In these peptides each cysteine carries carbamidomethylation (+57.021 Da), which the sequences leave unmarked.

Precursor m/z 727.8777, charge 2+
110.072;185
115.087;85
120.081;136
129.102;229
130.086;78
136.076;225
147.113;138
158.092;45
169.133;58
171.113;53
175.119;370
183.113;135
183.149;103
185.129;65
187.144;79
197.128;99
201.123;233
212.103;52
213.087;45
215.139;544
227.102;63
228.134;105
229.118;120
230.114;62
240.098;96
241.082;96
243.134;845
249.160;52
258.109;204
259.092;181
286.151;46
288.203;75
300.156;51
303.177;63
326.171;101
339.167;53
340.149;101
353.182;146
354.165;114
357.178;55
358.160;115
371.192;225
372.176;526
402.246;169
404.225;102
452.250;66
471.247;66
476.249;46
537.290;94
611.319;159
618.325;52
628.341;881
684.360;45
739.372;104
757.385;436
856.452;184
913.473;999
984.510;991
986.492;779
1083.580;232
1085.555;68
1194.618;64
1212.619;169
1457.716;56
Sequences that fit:
1) LEEVAGVEPEVQR [60%]
2) IEEVAGVEPEVQR [40%]
Measured neutral mass: 1453.741 Da
Identified fragments for the first candidate:
mz,ion
913.473,y8
984.510,y9
628.341,y5
243.134,b2
215.139,a2
372.176,b3
757.385,y6
175.119,y1
201.123,internal-EV-CO
1083.580,y10
856.452,y7
259.092,internal-EE
402.246,y3
1212.619,y11
611.319,y5-NH3
229.118,internal-EV
358.160,internal-EEV
354.165,b3-H2O
228.134,internal-VQ
739.372,y6-H2O
340.149,internal-EEV-H2O
326.171,internal-VEP
241.082,internal-EE-H2O
471.247,b4
1194.618,y11-H2O
227.102,internal-EP
303.177,y2
357.178,internal-EVQ
171.113,internal-VA
339.167,internal-EVQ-H2O
300.156,internal-EVA
286.151,y2-NH3
158.092,y1-NH3

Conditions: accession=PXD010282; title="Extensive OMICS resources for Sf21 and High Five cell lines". The study's record names Spodoptera frugiperda and Trichoplusia ni. Recorded for this sample: strain: Sf21; material: cells; extract: tryptic peptides, high pH reversed-phase prefractionated; method: MaxQuant Andromeda peak list, HCD FTMS. The peptides result from digestion with trypsin. Charge deconvolution was applied to those fragments whose charge was readable.